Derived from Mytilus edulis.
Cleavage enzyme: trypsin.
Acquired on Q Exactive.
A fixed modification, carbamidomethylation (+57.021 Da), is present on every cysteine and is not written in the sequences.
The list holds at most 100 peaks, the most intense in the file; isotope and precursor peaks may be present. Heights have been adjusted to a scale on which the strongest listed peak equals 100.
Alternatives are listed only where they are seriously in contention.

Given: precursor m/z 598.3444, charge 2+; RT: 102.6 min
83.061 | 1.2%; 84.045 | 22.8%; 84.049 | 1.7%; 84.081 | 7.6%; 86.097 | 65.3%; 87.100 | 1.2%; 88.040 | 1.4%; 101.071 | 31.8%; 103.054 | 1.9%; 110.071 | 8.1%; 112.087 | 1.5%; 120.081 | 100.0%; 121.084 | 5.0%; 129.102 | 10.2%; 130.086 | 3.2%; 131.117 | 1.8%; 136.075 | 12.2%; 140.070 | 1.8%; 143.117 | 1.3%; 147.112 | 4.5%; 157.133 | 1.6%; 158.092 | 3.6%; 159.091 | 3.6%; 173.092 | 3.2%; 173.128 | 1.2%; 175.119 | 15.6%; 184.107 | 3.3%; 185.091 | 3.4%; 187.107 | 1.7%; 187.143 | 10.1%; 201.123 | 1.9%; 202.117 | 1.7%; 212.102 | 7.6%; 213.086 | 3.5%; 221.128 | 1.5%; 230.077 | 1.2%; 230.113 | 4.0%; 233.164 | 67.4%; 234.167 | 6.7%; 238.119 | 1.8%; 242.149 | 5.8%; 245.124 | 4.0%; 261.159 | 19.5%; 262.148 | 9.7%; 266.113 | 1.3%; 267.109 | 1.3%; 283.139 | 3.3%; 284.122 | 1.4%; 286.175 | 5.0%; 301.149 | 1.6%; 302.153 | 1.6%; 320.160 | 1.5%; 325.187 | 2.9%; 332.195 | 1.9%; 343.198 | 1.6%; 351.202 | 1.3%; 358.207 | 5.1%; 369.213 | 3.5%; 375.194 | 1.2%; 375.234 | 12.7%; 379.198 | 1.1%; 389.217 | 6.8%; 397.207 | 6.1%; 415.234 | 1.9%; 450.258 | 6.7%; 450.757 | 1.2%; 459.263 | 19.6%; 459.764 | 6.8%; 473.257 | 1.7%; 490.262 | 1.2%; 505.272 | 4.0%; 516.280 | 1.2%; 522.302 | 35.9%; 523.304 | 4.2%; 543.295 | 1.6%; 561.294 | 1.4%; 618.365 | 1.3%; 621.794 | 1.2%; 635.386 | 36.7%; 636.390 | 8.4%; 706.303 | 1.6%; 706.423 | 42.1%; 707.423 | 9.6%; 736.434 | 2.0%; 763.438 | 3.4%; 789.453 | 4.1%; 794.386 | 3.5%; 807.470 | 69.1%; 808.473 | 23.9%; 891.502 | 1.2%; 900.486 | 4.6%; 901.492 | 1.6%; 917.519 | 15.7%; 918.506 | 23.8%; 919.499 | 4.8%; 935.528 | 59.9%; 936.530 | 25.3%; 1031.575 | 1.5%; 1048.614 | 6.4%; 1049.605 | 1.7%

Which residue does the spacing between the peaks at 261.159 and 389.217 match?
That is a gap of 128.058, so it matches glutamine (Q) (residue mass 128.059).

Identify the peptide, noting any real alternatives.
  FLQTALFLSR (prob. 99%)

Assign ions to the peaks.
- Imm-Q-NH3, 84.045
- Imm-L/I, 86.097
- Imm-L/I M+1, 87.100
- Imm-Q, 101.071
- Imm-R-NH3, 112.087
- Imm-F, 120.081
- Imm-F M+1, 121.084
- y1-NH3, 158.092
- int. TA, 173.092
- int. LS-CO, 173.128
- y1, 175.119
- int. LS, 201.123
- int. QT-CO, 202.117
- int. QT-H2O, 212.102
- int. QT, 230.113
- a2, 233.164
- a2 M+1, 234.167
- int. LQ, 242.149
- y2-NH3, 245.124
- b2, 261.159
- y2, 262.148
- int. QTA-H2O, 283.139
- int. TAL, 286.175
- int. QTA, 301.149
- int. LQT-H2O, 325.187
- int. ALF, 332.195
- int. LQT, 343.198
- y3-NH3, 358.207
- y3, 375.234
- b3, 389.217
- y8-H2O++, 459.263
- y8-H2O++ M+1, 459.764
- b4, 490.262
- y4-NH3, 505.272
- y4, 522.302
- y4 M+1, 523.304
- b5-H2O, 543.295
- y5-NH3, 618.365
- y5, 635.386
- y5 M+1, 636.390
- y6, 706.423
- y6 M+1, 707.423
- y7-H2O, 789.453
- y7, 807.470
- y7 M+1, 808.473
- b8-NH3, 917.519
- y8-NH3, 918.506
- y8, 935.528
- y8 M+1, 936.530
- y9, 1048.614

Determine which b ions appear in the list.
b2, b3 and b4.

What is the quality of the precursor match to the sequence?
The calculated m/z is 598.3453, so the error is -1.5 ppm.